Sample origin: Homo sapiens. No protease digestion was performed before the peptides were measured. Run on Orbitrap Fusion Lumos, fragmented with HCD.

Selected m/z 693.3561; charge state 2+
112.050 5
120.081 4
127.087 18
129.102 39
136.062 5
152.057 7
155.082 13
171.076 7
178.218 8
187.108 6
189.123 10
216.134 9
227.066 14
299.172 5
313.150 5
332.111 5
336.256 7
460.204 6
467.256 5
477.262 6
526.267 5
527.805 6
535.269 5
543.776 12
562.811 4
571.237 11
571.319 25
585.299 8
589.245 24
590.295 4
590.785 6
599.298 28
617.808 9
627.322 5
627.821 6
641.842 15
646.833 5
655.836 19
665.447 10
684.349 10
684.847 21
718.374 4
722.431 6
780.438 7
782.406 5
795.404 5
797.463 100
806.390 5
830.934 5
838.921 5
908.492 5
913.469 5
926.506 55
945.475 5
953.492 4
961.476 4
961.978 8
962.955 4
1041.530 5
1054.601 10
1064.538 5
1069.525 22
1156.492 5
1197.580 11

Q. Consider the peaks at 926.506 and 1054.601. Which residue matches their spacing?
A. Spacing 128.095 -> lysine (K), residue mass 128.095.

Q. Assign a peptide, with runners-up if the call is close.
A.
#1 [Acetyl]-SDSKEPRVQQLG (confidence 99%)

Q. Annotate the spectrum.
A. 189.123 y2, 216.134 int. SK, 227.066 b2-18, 299.172 y3-18, 332.111 b3, 460.204 b4, 526.267 b9-18^2+, 527.805 y9^2+, 535.269 b9^2+, 562.811 y10-17^2+, 571.237 b5-18, 571.319 y10^2+, 589.245 b5, 590.295 b10-18^2+, 590.785 b10-17^2+, 599.298 b10^2+, 646.833 b11-18^2+, 655.836 b11^2+, 684.349 p-18^2+, 684.847 p-17^2+, 722.431 int. PRVQQL, 780.438 y7-17, 797.463 y7, 908.492 y8-18, 926.506 y8, 1041.530 a9, 1054.601 y9, 1069.525 b9, 1197.580 b10

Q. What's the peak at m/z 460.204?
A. Peak at m/z 460.204, assigned b4: the first 4 residues (SDSK), charge 1+.